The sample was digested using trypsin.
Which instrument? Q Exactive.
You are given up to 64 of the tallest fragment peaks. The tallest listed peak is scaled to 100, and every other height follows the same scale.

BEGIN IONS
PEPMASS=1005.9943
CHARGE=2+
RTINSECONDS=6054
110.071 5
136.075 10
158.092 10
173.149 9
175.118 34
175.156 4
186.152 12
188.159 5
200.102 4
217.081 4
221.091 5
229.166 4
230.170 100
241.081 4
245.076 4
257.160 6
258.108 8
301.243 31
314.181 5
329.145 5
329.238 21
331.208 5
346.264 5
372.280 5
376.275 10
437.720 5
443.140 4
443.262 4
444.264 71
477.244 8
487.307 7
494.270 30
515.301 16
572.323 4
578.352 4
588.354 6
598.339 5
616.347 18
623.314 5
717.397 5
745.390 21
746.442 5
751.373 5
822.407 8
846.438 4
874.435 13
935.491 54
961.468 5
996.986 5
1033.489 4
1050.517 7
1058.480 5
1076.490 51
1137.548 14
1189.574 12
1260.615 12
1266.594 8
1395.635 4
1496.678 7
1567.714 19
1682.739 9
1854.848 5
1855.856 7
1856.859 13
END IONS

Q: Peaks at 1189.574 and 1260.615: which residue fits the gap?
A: Gap 71.041: alanine (A), residue mass 71.037.

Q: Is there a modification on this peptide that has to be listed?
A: Yes, this peptide has a TMT 6/10/11-plex tag on the N-terminus and deamidation on Q12.

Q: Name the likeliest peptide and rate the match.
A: [TMT6plex]-VDATEESDLAQQ[Deamidated]YGVR (prob. 0.95)

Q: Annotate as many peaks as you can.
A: 136.075 Imm-Y, 158.092 y1-NH3, 175.118 y1, 200.102 internal-AQ, 217.081 internal-ES, 221.091 internal-YG, 230.170 cleaved tag, 257.160 y2-NH3, 258.108 internal-QQ[Deamidated], 301.243 a1, 314.181 y3-NH3, 329.145 internal-AQQ[Deamidated], 329.238 b1, 331.208 y3, 444.264 b2, 477.244 y4-NH3, 487.307 a3, 494.270 y4, 515.301 b3, 588.354 a4, 598.339 b4-H2O, 616.347 b4, 623.314 y5, 717.397 a5, 745.390 b5, 751.373 y6, 822.407 y7, 846.438 a6, 874.435 b6, 935.491 y8, 961.468 b7, 996.986 precursor-H2O++, 1033.489 y9-NH3, 1050.517 y9, 1058.480 b8-H2O, 1076.490 b8, 1137.548 y10, 1189.574 b9, 1260.615 b10, 1266.594 y11, 1395.635 y12, 1496.678 y13, 1567.714 y14, 1682.739 y15

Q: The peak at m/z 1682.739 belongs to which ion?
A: m/z 1682.739, ion y15, the last 15 residues (DATEESDLAQQYGVR), charge 1+.

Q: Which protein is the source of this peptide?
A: Protein disulfide-isomerase (P4HB, P07237), residues 82 to 97.

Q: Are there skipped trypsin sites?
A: No.